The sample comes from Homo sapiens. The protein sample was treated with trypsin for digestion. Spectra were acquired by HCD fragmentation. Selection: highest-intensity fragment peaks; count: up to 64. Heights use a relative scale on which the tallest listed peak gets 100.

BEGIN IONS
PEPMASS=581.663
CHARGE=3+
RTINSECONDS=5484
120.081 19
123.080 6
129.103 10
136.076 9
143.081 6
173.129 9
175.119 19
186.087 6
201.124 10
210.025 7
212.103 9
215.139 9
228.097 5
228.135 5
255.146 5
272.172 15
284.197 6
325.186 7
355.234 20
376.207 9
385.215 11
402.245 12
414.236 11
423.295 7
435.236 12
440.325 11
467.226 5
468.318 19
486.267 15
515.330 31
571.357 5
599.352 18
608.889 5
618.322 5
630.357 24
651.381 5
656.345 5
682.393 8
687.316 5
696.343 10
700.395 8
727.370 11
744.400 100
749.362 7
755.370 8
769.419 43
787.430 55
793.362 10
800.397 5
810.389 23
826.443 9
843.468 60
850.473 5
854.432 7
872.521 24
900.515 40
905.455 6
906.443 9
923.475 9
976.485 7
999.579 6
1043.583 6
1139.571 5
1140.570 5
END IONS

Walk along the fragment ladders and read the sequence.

The uncharged mass of the precursor at m/z 581.663 (3+) is 1741.967 Da.

Starting from water plus a proton (19.018), the y series reads from the C-terminus:
y1 175.119: +156.101 = R
y3 402.245: +227.126 = a gap that fits A + R, or L/I + N, or Q + V (order open)
y4 515.330: +113.085 = L/I
y5 630.357: +115.027 = D
y6 744.400: +114.043 = N
y7 843.468: +99.068 = V
y9 1043.583: +200.115 = a gap that fits L/I + S, or T + V (order open)
From the last y ion to the intact peptide (MH+): 699.39 = a gap (residues unknown)

Here is the b series, read from the N-terminus and starting from a proton (1.007):
b(n) 486.267: +485.260 = a gap (residues unknown)
b(n) 599.352: +113.085 = L/I
b(n) 700.395: +101.043 = T
b(n) 787.430: +87.035 = S
b(n) 900.515: +113.085 = L/I
b(n) 999.579: +99.064 = V

These singly charged ions give only part of the sequence: (485.260 Da)LTSLVNDL(227.126 Da)R. L is written for L/I.

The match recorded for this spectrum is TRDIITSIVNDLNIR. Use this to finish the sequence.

Gap 485.260 -> TRDI (485.260)
Gap 227.126 -> NI (227.127)
Calculated mass 1741.969 Da; observed 1741.967 Da.

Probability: 99%
Peak labels: 744.40 is y6 | 843.47 is y7 | 787.43 is b7 | 769.42 is b7-H2O | 900.52 is b8 | 515.33 is y4 | 630.36 is y5 | 872.52 is a8 | 175.12 is y1 | 599.35 is b5 | 486.27 is b4 | 402.25 is y3 | 385.22 is y3-NH3 | 414.24 is int SIVN | 727.37 is y6-NH3 | 201.12 is int SI | 826.44 is y7-NH3 | 215.14 is int IT | 173.13 is int SI-CO | 700.40 is b6 | 682.39 is b6-H2O | 1043.58 is y9 | 999.58 is b9 | 228.14 is int LN | 571.36 is a5